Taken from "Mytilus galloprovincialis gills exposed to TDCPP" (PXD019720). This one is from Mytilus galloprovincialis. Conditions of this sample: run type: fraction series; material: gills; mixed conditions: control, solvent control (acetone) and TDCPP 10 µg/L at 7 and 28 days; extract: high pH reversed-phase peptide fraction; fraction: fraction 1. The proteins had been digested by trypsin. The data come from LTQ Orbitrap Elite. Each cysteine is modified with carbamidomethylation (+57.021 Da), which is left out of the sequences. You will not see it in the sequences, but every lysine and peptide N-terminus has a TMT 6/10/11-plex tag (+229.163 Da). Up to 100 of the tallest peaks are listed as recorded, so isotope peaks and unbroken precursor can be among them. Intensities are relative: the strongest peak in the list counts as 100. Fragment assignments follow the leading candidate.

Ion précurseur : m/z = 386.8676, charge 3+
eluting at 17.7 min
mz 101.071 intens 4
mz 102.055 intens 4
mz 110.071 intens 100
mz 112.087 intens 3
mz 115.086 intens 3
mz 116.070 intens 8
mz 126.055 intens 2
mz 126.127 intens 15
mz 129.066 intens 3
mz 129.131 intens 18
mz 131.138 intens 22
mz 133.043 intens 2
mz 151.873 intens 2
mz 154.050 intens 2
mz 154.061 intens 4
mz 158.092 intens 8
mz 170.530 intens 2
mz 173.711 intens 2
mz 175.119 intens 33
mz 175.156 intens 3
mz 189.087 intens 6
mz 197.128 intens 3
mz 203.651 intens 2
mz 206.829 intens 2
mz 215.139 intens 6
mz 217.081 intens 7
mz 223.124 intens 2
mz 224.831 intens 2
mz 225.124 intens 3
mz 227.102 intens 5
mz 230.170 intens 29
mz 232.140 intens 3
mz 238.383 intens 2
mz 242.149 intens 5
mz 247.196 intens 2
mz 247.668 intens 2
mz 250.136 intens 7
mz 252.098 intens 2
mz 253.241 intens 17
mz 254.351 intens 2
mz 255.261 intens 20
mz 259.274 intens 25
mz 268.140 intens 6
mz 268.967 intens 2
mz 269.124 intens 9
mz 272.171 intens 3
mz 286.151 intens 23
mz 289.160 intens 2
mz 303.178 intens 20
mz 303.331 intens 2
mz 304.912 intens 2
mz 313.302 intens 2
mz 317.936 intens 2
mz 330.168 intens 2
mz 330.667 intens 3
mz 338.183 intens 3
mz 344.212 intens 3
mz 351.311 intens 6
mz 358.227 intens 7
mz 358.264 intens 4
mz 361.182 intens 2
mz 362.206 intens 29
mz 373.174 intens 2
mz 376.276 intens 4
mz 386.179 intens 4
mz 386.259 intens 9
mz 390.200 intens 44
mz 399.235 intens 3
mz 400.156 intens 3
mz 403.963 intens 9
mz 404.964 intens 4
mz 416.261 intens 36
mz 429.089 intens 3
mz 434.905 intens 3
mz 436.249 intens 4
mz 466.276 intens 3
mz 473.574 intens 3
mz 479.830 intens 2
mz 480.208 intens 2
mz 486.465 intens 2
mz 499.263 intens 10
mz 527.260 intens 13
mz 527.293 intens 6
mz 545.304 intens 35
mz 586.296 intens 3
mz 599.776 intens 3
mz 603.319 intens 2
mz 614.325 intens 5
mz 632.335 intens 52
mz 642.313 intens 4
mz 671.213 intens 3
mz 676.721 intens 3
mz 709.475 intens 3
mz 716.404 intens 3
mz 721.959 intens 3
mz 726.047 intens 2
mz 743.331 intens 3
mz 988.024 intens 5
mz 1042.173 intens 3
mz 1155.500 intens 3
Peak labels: [(101.071, "Imm-Q"), (102.055, "Imm-E"), (110.071, "Imm-H"), (112.087, "Imm-R-17"), (126.127, "reporter ion"), (129.131, "reporter ion"), (131.138, "reporter ion"), (133.043, "Imm-C(cam)"), (158.092, "y1-17"), (175.119, "y1"), (189.087, "int SE-28"), (217.081, "int SE"), (230.170, "cleaved tag"), (242.149, "int IQ"), (286.151, "y2-17"), (303.178, "y2"), (330.168, "int SEI"), (362.206, "a1"), (390.200, "b1"), (399.235, "y3-17"), (416.261, "y3"), (499.263, "a2"), (527.260, "b2"), (527.293, "y4-18"), (545.304, "y4"), (586.296, "a3"), (614.325, "y5-18"), (632.335, "y5"), (743.331, "b4")]
Suggested sequence: CHSEIQR (prob. 0.99)
Theoretical neutral mass: 1157.5814 Da
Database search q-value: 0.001
Observed mass: 1157.581 Da